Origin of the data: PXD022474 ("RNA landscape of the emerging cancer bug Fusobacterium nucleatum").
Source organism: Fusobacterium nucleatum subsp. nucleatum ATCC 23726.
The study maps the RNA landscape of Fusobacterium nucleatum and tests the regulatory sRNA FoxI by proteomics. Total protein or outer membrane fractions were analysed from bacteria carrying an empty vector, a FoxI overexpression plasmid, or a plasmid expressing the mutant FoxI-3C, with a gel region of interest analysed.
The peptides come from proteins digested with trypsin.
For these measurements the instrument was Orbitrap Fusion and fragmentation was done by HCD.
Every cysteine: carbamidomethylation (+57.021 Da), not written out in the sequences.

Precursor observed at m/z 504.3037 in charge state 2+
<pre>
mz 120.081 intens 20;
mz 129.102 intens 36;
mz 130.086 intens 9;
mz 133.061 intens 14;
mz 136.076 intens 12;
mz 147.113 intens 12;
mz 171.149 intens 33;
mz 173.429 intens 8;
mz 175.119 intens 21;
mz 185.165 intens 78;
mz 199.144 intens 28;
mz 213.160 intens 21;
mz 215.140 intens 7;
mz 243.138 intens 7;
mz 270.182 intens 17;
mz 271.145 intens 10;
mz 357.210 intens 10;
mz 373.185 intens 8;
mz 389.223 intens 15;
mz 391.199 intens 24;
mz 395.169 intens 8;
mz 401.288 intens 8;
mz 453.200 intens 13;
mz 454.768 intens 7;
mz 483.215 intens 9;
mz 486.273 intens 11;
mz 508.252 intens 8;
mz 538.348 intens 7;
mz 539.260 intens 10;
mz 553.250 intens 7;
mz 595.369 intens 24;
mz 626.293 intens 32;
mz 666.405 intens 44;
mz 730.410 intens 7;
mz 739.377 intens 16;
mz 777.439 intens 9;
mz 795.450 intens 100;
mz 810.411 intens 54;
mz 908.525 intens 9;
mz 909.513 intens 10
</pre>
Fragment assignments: {"y1 +R": 175.119, "y3 +IL": 401.288, "y4 +H": 538.348, "y5 +G": 595.369, "y6 +A": 666.405, "y7 +E": 795.450, "y8 +I": 908.525, "y8++": 454.768, "b2 +VI": 213.160, "y7-H2O": 777.439, "y7-H2O++": 389.223, "a2": 185.165, "EAGH internal": 395.169}
Call: VIEAGHILR - 99%
Modified residues: none
Elemental formula: C45H78N14O12
Theoretical neutral mass: 1006.5924 Da
Explained intensity: 45%
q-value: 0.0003
Protein match: Phosphate acetyltransferase (pta, D5RD20)
Taxon: Fusobacterium nucleatum
Likely interfering peptide: VVALSGGYSR [z=2] - b2 199.144, b3 270.182, y5 539.260, y6 626.293, y7 739.377, y8 810.411